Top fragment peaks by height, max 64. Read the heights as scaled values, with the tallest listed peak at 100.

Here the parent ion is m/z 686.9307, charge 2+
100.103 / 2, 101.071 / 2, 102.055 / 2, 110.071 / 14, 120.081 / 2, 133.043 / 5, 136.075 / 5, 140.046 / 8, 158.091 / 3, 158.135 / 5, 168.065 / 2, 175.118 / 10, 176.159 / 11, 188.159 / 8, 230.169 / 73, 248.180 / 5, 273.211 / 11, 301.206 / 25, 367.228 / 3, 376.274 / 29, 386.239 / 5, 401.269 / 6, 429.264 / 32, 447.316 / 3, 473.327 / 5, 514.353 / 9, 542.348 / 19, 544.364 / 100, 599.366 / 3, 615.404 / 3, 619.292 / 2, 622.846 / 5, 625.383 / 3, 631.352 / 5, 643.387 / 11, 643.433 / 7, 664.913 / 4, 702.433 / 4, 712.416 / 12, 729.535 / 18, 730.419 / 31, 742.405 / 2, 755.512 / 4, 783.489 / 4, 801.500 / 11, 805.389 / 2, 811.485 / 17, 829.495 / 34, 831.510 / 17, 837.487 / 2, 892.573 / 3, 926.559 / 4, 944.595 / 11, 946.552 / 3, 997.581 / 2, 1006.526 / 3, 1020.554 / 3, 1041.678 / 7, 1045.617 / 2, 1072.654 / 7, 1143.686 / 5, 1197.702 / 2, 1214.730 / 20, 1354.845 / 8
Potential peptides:
1. [TMT6plex]-AQLTSVPAK[TMT6plex], probability 0.99
Mods: a TMT 6/10/11-plex tag on the N-terminus and a TMT 6/10/11-plex tag on K9 | Monoisotopic mass: 1371.8491 Da | Matched intensity: 63% | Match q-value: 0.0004 | Source protein: EGF-like domain-containing protein (NEMVEDRAFT_v1g208146, A7S7W0) | Precursor neutral mass: 1371.847 Da
Interpreted peaks: 376.274: y1; 447.316: y2; 544.364: y3; 643.433: y4; 831.510: y6; 944.595: y7; 1072.654: y8; 301.206: b1; 429.264: b2; 542.348: b3; 829.495: b6; 997.581: b8; 625.383: b4-H2O; 712.416: b5-H2O; 811.485: b6-H2O; 273.211: a1; 401.269: a2; 514.353: a3; 801.500: a6; 101.071: imm. Q; 230.169: cleaved tag

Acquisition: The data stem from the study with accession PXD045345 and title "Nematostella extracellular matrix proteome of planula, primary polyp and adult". Organism of origin: Nematostella vectensis. Experimental condition: material: decellularized mesoglea (extracellular matrix). The protein sample was treated with trypsin for digestion. What were the spectra measured on? Q Exactive.